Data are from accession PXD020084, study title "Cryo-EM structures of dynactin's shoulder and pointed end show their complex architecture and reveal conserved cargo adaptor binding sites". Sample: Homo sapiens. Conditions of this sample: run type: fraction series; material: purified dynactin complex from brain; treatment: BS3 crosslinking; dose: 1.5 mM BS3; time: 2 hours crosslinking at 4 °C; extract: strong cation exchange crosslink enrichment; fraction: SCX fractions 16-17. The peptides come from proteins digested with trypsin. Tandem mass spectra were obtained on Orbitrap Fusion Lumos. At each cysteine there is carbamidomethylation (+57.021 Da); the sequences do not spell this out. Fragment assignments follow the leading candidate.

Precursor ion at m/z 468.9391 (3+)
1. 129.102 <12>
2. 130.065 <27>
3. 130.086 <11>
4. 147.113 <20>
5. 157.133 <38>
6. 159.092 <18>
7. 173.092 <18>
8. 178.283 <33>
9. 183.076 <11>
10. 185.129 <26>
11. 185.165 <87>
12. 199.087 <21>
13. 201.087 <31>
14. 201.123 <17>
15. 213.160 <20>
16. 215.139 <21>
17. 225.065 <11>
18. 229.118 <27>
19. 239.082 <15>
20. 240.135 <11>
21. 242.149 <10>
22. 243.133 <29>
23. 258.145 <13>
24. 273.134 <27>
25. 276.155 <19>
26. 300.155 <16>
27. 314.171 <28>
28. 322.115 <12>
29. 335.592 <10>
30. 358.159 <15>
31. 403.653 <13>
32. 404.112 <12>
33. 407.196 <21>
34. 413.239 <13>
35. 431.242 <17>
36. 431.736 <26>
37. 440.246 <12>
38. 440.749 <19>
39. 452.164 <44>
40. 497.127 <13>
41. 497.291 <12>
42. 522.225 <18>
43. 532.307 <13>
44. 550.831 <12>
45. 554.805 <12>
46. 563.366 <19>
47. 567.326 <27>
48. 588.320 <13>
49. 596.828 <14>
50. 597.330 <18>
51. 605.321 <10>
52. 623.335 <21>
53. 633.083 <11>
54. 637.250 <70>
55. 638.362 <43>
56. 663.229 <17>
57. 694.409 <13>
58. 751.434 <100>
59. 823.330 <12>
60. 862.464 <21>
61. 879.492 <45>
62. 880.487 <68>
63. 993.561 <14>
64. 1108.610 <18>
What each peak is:
751.434 → y6
185.165 → a2
879.492 → y7
314.171 → internal IEA
431.736 → y7-NH3++
862.464 → y7-NH3
147.113 → y1
213.160 → b2
563.366 → y4
597.330 → y10++ M+1
596.828 → y10++
532.307 → y9++
588.320 → y10-NH3++
694.409 → y5
413.239 → b4
129.102 → y1-H2O
440.246 → y7++
130.086 → y1-NH3
Peptide: VIEALQGMFIRK (confident)
Molecular formula: C64H109N17O16S
Share of listed intensity explained: 33%
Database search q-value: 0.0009
From protein: Probable E3 ubiquitin-protein ligase HERC1 (HERC1, Q15751)
Location: 607-618
Species: Homo sapiens
Observed mass: 1403.795 Da